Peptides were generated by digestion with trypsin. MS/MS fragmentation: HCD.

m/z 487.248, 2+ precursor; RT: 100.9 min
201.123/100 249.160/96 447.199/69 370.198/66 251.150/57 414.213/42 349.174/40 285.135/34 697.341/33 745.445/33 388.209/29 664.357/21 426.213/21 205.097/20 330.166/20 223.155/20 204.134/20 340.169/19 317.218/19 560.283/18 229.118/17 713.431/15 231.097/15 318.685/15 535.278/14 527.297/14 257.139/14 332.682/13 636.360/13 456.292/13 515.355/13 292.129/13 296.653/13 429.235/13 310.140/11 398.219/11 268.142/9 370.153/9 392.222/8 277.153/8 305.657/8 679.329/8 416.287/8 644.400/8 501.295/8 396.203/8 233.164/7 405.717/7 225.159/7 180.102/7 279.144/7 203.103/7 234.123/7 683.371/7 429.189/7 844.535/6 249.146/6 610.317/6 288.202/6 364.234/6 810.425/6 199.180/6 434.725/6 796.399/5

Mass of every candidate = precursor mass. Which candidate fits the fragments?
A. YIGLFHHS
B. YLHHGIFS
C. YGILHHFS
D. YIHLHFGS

D; YIHLHFGS.

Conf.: 0.99
Fragment matches: [(310.140, "y3"), (447.199, "y4"), (560.283, "y5"), (697.341, "y6"), (349.174, "y6++"), (810.425, "y7"), (405.717, "y7++"), (277.153, "b2"), (414.213, "b3"), (527.297, "b4"), (664.357, "b5"), (332.682, "b5++"), (434.725, "b7++"), (292.129, "y3-H2O"), (429.189, "y4-H2O"), (679.329, "y6-H2O"), (340.169, "y6-H2O++"), (396.203, "b3-H2O"), (249.160, "a2"), (636.360, "a5"), (364.234, "internal IHL"), (388.209, "internal HLH"), (398.219, "internal LHF"), (501.295, "internal IHLH"), (535.278, "internal HLHF")]
Apparently also in the isolation window: DITEVVIGK [z=2] - y2 204.134, b2 229.118, y3 317.218, b3 330.166, y4 416.287, y5 515.355, y6 644.400, y7 745.445